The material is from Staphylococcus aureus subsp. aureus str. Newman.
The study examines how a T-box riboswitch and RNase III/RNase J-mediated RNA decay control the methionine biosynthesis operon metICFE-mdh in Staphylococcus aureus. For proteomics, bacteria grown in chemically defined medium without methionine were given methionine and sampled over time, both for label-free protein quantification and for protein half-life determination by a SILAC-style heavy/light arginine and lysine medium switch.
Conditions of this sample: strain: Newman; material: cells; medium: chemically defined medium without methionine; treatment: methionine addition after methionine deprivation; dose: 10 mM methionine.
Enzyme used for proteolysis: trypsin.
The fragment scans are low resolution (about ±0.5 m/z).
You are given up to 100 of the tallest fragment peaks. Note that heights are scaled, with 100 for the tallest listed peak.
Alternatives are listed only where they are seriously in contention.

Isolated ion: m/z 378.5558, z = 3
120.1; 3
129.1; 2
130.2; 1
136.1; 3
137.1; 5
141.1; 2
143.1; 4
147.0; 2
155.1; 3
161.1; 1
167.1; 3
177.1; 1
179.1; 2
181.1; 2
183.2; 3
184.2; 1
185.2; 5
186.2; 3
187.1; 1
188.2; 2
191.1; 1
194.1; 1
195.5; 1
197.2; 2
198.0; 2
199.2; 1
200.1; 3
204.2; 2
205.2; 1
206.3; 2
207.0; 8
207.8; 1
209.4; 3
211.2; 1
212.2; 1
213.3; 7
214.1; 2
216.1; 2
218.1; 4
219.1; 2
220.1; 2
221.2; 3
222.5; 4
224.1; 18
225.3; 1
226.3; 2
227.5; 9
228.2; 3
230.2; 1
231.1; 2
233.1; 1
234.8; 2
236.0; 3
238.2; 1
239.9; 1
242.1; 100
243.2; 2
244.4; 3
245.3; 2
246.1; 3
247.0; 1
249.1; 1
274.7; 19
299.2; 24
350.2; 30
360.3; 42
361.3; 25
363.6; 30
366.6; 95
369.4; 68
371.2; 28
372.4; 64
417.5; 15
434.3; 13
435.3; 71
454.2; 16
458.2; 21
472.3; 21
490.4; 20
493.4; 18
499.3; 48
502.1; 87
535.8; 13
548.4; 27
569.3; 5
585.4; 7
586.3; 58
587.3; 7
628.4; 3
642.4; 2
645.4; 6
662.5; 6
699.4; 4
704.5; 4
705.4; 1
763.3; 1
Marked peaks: y1 +K(+8) at 155.1, y3 +NR(+10) at 435.3, y3(2+) at 218.1, y4 +I at 548.4, y4(2+) at 274.7, y5 +N at 662.5, b2 +R(+10)G at 224.1, b3 +F at 371.2, b4 +T at 472.3, b5 +N at 586.3, b6 +I at 699.4, b6(2+) at 350.2, b8(2+) +NR(+10) at 490.4, y5-NH3 at 645.4, b2-NH3 at 207.0, b5-NH3 at 569.3, Imm-F at 120.1, b5 iso1 at 587.3
Plausible peptides:
1) R(+10)GFTNINR(+10)K(+8) | secure
Modified residues: a heavy SILAC label on R1, a heavy SILAC label on R8 and a heavy SILAC label on K9
Chemical formula: C29[13C]18H80N8[15N]10O13
Calculated monoisotopic mass: 1132.6460 Da
Intensity explained: 29%
Bonds covered: 6 of 8
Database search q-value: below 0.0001
Protein match: Large ribosomal subunit protein uL15 (rplO, A6QJ73)
Location: 64-72
Precursor neutral mass: 1132.646 Da
Order not shown by the fragments: R1-G2, N7-R8